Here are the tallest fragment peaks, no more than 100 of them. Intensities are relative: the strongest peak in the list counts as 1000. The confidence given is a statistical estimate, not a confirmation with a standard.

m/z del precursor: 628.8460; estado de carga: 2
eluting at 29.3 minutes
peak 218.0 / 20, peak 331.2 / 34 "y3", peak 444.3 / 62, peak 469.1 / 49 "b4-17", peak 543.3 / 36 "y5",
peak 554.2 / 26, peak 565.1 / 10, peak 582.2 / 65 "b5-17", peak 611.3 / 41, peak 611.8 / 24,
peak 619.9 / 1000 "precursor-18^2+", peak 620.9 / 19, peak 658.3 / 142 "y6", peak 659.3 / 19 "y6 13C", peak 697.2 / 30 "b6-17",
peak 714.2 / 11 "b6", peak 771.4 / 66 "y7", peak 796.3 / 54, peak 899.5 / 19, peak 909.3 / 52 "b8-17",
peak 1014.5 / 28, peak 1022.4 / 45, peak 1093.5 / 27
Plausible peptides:
1. VQEEIDLVVGR (probable)
Modifications: none; Theoretical neutral mass: 1255.6772 Da; Intensity explained: 80%; Bond coverage: 4 of 10; From protein: Cytochrome P450 2F1 (CYP2F1, P24903); Organism: Homo sapiens; Measured neutral mass: 1255.677 Da; Residues the ladder does not order: V1-E4, L7-V8, V9-R11

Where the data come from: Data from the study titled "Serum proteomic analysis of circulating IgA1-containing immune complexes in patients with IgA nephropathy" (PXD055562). Species: Homo sapiens. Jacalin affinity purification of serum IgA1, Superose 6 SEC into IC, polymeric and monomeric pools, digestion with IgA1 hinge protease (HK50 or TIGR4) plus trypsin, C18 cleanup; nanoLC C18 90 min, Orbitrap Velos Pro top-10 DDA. The sample: material: blood serum; extract: polymeric IgA1 fraction. Cleaved with trypsin. The instrument in this experiment was LTQ Orbitrap Velos. Fragment tolerance: 0.5 m/z.